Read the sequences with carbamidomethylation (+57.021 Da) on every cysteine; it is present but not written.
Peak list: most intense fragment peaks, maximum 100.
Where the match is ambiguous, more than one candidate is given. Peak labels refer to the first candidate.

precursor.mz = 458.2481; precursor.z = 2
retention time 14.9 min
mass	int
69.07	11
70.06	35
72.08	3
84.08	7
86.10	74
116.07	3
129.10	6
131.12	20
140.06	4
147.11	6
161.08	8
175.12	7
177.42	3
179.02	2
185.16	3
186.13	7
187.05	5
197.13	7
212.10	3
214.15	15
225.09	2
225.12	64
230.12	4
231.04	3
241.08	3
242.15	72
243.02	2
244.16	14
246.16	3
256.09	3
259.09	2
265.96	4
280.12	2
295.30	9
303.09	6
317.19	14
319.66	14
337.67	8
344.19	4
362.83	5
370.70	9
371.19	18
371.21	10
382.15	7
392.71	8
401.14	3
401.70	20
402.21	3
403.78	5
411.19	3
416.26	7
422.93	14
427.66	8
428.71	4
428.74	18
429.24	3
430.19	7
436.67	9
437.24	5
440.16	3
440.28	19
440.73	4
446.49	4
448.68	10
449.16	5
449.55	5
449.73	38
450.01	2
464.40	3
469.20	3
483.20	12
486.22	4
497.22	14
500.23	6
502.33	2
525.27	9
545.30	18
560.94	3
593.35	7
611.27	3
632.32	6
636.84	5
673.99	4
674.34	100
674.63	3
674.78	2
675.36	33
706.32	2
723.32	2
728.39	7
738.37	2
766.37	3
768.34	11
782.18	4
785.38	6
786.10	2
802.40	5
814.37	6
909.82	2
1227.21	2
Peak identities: [(674.34, "y6"), (86.10, "L/I immonium"), (242.15, "b2"), (225.12, "b2-NH3"), (449.73, "prec-NH3(2+)"), (401.70, "y7(2+)"), (371.19, "b3"), (545.30, "y5"), (214.15, "a2"), (317.19, "y3"), (483.20, "b4-NH3"), (392.71, "y7-H2O(2+)"), (337.67, "y6(2+)"), (175.12, "y1"), (416.26, "y4"), (500.23, "b4"), (785.38, "y7-NH3"), (802.40, "y7"), (72.08, "V immonium"), (246.16, "y2"), (241.08, "EE-H2O internal"), (259.09, "EE internal")]
Matches: {"LQEEVAAR": "very high, 99%"}
Modifications: none
Formula: C38H66N12O14
Precursor mass error: -0.5 ppm
Bonds covered: 7 of 7
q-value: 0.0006
Source protein: Uncharacterized protein (L484_009331, W9R374)
Location: 368-375
Residues the ladder does not order: none

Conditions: The sample comes from Morus alba. Conditions of this sample: material: suspension culture cells; extract: total protein, phenol extraction, tryptic digest. Proteolytic enzyme: trypsin. The instrument in this experiment was 6550 iFunnel Q-TOF LC/MS; ions were fragmented by CID.